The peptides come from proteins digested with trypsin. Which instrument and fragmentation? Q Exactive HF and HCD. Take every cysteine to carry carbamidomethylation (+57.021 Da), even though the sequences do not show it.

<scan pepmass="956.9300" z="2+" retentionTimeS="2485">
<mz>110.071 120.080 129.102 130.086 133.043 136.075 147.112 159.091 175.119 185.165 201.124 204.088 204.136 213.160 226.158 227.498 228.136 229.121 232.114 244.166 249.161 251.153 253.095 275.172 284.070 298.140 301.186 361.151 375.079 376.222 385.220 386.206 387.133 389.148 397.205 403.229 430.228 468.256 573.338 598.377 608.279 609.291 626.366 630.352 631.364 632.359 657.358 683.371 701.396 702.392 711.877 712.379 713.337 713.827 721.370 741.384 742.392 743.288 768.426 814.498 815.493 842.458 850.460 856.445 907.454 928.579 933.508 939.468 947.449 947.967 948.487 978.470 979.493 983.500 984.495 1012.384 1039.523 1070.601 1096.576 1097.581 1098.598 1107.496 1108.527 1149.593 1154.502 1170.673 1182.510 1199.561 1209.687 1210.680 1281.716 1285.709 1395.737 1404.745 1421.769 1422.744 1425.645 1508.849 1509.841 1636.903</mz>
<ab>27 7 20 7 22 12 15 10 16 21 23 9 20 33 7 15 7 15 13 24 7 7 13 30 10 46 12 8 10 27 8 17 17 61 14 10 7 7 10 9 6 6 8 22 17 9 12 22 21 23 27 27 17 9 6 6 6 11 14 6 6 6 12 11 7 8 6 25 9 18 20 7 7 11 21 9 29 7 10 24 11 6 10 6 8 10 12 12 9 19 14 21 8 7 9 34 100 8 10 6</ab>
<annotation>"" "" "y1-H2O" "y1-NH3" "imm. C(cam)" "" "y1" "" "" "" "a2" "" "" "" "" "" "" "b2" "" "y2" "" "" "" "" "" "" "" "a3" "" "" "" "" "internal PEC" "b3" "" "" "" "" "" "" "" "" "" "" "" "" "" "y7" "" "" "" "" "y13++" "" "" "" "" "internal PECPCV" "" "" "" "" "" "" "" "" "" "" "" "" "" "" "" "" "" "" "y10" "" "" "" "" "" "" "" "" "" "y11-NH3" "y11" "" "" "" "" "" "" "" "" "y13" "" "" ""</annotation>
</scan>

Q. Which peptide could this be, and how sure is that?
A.
- DICVPECPCVGPDGLPK, secure

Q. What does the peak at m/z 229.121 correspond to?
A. What appears at m/z 229.121 is b2, namely the first 2 residues (DI), charge 1+.

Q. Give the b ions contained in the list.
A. b2 and b3.

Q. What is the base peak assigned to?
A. The ion y13 accounts for m/z 1425.645: the last 13 residues (PECPCVGPDGLPK), charge 1+.